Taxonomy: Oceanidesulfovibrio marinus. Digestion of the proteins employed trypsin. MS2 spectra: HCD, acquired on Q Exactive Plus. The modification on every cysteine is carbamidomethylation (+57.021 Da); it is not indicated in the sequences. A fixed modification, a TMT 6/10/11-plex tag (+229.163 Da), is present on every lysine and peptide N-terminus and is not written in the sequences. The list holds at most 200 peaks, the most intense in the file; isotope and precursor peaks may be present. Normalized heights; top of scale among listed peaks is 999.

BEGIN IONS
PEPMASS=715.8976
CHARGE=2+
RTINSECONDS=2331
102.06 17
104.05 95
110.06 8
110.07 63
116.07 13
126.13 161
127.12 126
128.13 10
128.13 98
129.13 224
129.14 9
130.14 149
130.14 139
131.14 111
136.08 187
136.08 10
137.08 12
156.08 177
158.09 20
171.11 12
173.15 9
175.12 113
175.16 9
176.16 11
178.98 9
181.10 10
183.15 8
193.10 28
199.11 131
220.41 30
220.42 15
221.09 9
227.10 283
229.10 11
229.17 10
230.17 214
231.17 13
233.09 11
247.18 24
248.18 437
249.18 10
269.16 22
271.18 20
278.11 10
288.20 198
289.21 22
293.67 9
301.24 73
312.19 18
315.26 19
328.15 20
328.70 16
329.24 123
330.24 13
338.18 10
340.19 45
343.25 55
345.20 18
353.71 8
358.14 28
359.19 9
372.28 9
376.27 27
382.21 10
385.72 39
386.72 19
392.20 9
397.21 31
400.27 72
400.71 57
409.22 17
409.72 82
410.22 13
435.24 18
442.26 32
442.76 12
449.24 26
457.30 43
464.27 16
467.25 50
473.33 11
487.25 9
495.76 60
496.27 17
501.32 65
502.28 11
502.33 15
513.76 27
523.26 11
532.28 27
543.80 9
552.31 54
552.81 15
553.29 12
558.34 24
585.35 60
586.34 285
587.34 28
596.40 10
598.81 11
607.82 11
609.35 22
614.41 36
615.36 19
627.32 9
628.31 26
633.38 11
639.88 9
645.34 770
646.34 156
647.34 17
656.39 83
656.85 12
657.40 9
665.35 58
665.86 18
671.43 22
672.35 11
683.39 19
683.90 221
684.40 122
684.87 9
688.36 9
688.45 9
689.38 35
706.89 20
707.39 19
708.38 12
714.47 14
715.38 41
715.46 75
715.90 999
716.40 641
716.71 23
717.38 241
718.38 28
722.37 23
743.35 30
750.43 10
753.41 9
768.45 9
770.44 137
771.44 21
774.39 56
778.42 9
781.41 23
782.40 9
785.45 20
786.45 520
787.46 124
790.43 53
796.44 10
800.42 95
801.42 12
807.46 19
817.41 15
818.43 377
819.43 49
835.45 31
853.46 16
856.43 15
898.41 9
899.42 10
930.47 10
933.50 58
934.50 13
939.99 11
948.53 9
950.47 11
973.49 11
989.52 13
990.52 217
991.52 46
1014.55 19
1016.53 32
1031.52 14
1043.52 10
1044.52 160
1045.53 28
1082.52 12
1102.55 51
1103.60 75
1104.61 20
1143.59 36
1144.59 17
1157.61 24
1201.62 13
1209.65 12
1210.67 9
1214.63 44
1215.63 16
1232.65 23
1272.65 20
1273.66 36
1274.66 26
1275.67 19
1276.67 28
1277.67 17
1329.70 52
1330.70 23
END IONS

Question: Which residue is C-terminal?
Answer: R, arginine.

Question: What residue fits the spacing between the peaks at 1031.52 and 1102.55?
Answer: It works out to 71.03, which fits alanine (A) (residue mass 71.04).

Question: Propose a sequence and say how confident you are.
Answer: VATLGDPMEIR
Probability: 0.99

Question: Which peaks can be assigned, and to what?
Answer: 715.90 (precursor 2+) | 645.34 (y5) | 716.40 (precursor 2+ iso1) | 786.45 (b6) | 129.13 (reporter) | 230.17 (cleaved tag) | 288.20 (y2) | 126.13 (reporter) | 646.34 (y5 iso1) | 130.14 (reporter) | 130.14 (reporter) | 127.12 (reporter) | 787.46 (b6 iso1) | 329.24 (b1) | 175.12 (y1) | 131.14 (reporter) | 128.13 (reporter) | 104.05 (imm M) | 301.24 (a1) | 400.27 (b2) | 501.32 (b3) | 1102.55 (y10) | 614.41 (b4) | 1143.59 (b9) | 358.14 (int(PME)) | 628.31 (y5-NH3) | 289.21 (y2 iso1) | 671.43 (b5) | 706.89 (precursor-H2O 2+) | 158.09 (y1-NH3) | 271.18 (y2-NH3) | 1014.55 (b8) | 707.39 (precursor-H2O 2+ iso1) | 1144.59 (b9 iso1) | 102.06 (imm E) | 647.34 (y5 iso2) | 502.33 (b3 iso1) | 1031.52 (y9) | 330.24 (b1 iso1) | 231.17 (cleaved tag iso1) | 473.33 (a3) | 128.13 (reporter) | 930.47 (y8) | 596.40 (b4-H2O) | 372.28 (a2) | 627.32 (y5-H2O) | 768.45 (b6-H2O) | 129.14 (reporter)

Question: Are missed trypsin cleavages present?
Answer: No site was missed.

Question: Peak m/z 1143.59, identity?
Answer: m/z 1143.59 corresponds to b9, i.e. the first 9 residues (VATLGDPME), charge 1+.

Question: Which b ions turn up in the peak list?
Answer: b1, b2, b3, b4, b5, b6, b8 and b9.